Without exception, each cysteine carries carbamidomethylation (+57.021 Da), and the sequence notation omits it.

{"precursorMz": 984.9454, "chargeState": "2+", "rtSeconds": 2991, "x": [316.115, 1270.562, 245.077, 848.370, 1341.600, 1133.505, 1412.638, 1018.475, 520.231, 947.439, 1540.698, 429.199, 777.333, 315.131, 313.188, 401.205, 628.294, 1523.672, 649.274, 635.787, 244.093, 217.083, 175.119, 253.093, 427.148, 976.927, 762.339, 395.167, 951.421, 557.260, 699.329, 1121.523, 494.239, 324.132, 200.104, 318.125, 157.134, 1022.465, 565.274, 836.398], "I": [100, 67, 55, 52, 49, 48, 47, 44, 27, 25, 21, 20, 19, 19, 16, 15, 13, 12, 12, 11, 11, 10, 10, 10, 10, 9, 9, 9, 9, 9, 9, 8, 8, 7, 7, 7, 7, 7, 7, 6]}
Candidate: N(deam)EAIQAAHDAVAQEGQCR (prob. 99%)
PTMs: deamidation on N1
Molecular formula: C78H125N27O31S
Monoisotopic mass: 1967.8756 Da
Explained intensity: 94%
Backbone bonds with an ion: 14 of 17
Source protein: Ubiquitin carboxyl-terminal hydrolase isozyme L1 (UCHL1, P09936)
Protein's organism: Homo sapiens
Precursor neutral mass: 1967.876 Da
Residues the ladder does not order: N1-E2, G15-C17
What each peak is:
- 175.119: y1
- 200.104: internal QA
- 217.083: a2
- 245.077: b2
- 253.093: internal HD
- 313.188: internal AIQ
- 315.131: internal QEG
- 316.115: b3
- 318.125: y2-NH3
- 324.132: internal AHD
- 395.167: internal AAHD
- 401.205: a4
- 429.199: b4
- 520.231: y4
- 557.260: b5
- 628.294: b6
- 635.787: y11++
- 649.274: y5
- 699.329: b7
- 762.339: y14-NH3++
- 777.333: y6
- 836.398: b8
- 848.370: y7
- 947.439: y8
- 951.421: b9
- 1018.475: y9
- 1022.465: b10
- 1121.523: b11
- 1133.505: y10
- 1270.562: y11
- 1341.600: y12
- 1412.638: y13
- 1523.672: y14-NH3
- 1540.698: y14

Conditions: The sample analysed here came from Homo sapiens. The sample: clinical group: histologically normal; time: fetal; material: brain; extract: basic reversed-phase peptide fractionation; method: basic reversed-phase fractionation, LTQ Orbitrap Elite; fraction: 07. The protein sample was treated with trypsin for digestion. Fragmentation by HCD.